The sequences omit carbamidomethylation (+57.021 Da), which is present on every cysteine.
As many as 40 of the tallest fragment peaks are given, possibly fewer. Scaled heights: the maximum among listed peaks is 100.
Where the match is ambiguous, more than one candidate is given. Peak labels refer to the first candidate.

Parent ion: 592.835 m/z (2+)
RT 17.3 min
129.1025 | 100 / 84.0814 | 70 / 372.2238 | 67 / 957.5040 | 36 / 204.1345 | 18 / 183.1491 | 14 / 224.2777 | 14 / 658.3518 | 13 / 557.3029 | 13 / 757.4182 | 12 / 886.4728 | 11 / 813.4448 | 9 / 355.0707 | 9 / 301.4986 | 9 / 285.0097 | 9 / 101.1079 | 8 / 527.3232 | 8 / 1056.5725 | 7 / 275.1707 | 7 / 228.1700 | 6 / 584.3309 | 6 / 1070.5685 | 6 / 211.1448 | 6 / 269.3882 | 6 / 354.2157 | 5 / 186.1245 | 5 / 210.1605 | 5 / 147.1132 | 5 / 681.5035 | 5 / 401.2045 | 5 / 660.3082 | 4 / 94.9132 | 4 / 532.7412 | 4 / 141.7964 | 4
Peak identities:
- y1, 147.1132
- y2, 204.1345
- y3, 275.1707
- y4, 372.2238
- y6, 557.3029
- y7, 658.3518
- y8, 757.4182
- y9, 886.4728
- y10, 957.5040
- y11, 1056.5725
- b2, 228.1700
- b5, 527.3232
- b8, 813.4448
- y1-H2O, 129.1025
- y2-H2O, 186.1245
- y4-H2O, 354.2157
- b2-H2O, 210.1605
- b2-NH3, 211.1448
- a1, 101.1079
- precursor-NH3++, 584.3309
- internal AEVT, 401.2045
- K-NH3 immonium, 84.0814
Candidate: KVAEVTGQPAGK, probability 99%
Cleavages seen: 10 of 11; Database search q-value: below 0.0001; From protein: AAA ATPase forming ring-shaped complexes (arc, A0ABY6I318); Residues the ladder does not order: G7-Q8

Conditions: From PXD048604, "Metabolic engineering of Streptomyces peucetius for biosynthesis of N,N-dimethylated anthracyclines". This one is from Streptomyces peucetius subsp. caesius. Protease used: trypsin. Measured on Q Exactive HF (HCD).